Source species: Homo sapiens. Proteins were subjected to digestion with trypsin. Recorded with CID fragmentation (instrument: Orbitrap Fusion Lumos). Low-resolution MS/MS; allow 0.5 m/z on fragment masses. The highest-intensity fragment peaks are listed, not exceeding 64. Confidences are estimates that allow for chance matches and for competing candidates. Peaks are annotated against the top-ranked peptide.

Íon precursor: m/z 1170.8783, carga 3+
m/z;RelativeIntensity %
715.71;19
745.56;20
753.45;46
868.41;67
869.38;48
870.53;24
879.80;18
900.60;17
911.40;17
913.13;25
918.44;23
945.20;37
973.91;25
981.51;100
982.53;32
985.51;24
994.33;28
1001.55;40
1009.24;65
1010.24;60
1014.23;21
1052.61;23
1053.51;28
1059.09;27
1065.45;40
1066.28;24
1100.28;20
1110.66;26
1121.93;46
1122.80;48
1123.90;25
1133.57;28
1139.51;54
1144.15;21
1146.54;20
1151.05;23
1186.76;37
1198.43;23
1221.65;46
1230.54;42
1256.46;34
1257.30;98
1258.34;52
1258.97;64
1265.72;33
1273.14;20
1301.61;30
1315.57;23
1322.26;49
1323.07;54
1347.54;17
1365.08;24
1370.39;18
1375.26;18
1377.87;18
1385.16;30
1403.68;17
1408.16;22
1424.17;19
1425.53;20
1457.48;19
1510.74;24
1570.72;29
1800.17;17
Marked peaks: y4 = 753.45, y5 = 868.41, y6 = 981.51, y7 = 1052.61, y8 = 1139.51, y22++ = 1347.54, b17++ = 879.80, b19++ = 1009.24, b20++ = 1065.45, b21++ = 1121.93, b22++ = 1186.76, b23++ = 1230.54, b24++ = 1265.72, b25++ = 1322.26, b28++ = 1510.74, a12 = 1146.54, y17++ or y29+++ = 1133.57, y6 iso1 = 982.53
Peptide: (ac)-AAAEEGC(cam)SVGAEADRELEELLESALDDFDK(tmt) (0.90)
PTMs: acetylation on the N-terminus, carbamidomethylation on C7 and a TMT 6/10/11-plex tag on K30 | Elemental formula: C144[13C]4H233N36[15N]O59S | Monoisotopic mass: 3509.6195 Da | Intensity explained: 35% | Cleavages seen: 11 of 29 | Protein match: Peroxisomal biogenesis factor 19 (PEX19, P40855) | Location: 2-31 | Measured neutral mass: 3509.613 Da | Order not fixed by the main ion series: A1-S8, V9-L17, D27-F28, D29-K30